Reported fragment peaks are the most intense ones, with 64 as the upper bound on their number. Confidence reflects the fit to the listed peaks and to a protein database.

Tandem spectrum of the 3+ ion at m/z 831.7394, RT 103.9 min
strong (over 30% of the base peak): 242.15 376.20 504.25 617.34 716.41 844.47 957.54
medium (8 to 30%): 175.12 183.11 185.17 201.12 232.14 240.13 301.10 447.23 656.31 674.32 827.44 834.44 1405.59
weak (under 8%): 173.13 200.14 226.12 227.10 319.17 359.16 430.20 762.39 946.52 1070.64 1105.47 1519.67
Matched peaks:
  175.12 y1
  232.14 y2
  319.17 y3
  376.20 y4
  447.23 y5
  504.25 y6
  617.34 y7
  716.41 y8
  844.47 y9
  957.54 y10
  1070.64 y11
  430.20 b5
  674.32 b7
  1105.47 b11
  359.16 y4-NH3
  827.44 y9-NH3
  240.13 b3-H2O
  656.31 b7-H2O
  1405.59 b14-H2O
  1519.67 b15-NH3
  173.13 LS-CO internal
  183.11 LS-H2O internal
  201.12 LS internal
  242.15 IQ internal
Putative peptide: ASVGDMLSNTEC[Carbamidomethyl]ASIIQVIGAGSGR
How sure: 99%
Alternatives: none
Monoisotopic mass: 2492.1999 Da | Bonds covered: 14 of 24 | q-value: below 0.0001 | Neutral mass: 2492.196 Da | Residues the ladder does not order: A1-D5, M6-L7, S8-E11, C12-S14

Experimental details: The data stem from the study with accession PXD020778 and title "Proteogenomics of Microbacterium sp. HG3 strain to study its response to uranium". The origin of the sample is Microbacterium sp. Recorded for this sample: strain: HG3. Peptides were produced with trypsin as the protease. MS used: Q Exactive HF.